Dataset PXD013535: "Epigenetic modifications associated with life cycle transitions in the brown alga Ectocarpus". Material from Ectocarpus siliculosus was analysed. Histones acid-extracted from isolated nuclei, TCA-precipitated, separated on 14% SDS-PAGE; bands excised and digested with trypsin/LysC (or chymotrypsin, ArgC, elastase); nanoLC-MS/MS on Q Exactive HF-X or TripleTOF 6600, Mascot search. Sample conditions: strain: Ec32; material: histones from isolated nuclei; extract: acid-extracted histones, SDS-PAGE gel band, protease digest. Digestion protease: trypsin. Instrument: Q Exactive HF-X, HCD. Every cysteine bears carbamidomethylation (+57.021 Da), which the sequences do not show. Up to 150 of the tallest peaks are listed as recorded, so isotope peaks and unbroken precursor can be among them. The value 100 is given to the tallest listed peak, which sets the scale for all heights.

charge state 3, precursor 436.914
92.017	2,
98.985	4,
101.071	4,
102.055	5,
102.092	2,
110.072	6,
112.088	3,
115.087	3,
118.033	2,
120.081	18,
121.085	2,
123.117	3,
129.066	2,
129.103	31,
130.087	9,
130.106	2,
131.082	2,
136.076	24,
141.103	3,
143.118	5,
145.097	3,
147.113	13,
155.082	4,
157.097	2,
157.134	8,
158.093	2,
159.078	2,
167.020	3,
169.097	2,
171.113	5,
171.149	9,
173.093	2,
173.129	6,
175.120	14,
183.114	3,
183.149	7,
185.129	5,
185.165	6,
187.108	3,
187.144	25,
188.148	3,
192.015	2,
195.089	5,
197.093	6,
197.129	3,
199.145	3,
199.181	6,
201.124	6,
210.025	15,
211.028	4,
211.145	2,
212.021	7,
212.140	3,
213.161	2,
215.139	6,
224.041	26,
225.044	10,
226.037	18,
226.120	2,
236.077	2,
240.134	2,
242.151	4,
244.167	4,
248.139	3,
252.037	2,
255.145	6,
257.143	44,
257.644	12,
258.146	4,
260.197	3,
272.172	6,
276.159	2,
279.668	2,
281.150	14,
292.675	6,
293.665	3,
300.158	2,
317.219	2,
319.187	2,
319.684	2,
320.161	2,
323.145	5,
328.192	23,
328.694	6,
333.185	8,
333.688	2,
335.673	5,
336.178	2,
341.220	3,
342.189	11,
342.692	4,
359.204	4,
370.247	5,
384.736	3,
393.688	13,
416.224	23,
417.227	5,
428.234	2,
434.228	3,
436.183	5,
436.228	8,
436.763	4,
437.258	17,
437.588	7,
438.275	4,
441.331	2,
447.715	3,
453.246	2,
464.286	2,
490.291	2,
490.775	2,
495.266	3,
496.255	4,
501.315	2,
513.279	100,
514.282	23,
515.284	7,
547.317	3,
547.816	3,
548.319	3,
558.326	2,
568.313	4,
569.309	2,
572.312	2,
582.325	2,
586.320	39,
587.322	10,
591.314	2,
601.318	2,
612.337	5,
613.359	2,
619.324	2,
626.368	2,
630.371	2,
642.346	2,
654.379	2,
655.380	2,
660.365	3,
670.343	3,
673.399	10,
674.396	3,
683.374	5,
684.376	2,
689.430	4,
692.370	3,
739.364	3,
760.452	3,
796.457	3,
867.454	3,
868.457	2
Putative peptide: TDKGLAPIPGSPR, probability 0.99
Modifications: none
Molecular formula: C57H97N17O18
Share of listed intensity explained: 38%
Protein: fructose-bisphosphate aldolase (FBA1, D7G0N7)
Taxon: Ectocarpus siliculosus
Neutral mass: 1307.720 Da
Order not fixed by the main ion series: T1-K3, G4-A6
Peaks accounted for: 175.120 y1 | 272.172 y2 | 359.204 y3 | 416.224 y4 | 513.279 y5 | 257.143 y5 2+ | 626.368 y6 | 173.093 b3 2+ | 586.320 b6 | 293.665 b6 2+ | 683.374 b7 | 342.189 b7 2+ | 796.457 b8 | 158.093 y1-NH3 | 255.145 y2-NH3 | 495.266 y5-H2O | 496.255 y5-NH3 | 248.139 y5-H2O 2+ | 568.313 b6-H2O | 333.185 b7-H2O 2+ | 558.326 a6 | 655.380 a7 | 242.151 internal-GLA | 370.247 internal-KGLA | 112.088 immonium R-NH3 | 257.644 y5 2+ 13C | 258.146 y5 2+ 13C2 | 333.688 b7-H2O 2+ 13C | 342.692 b7 2+ 13C | 417.227 y4 13C | 514.282 y5 13C | 515.284 y5 13C2 | 587.322 b6 13C | 684.376 b7 13C
Apparently also in the isolation window: TILLKDDAPPPK (3+), giving 147.113 y1 | 215.139 b2 | 244.167 y2 | 341.220 y3 | 438.275 y4 | 739.364 y7 | 867.454 y8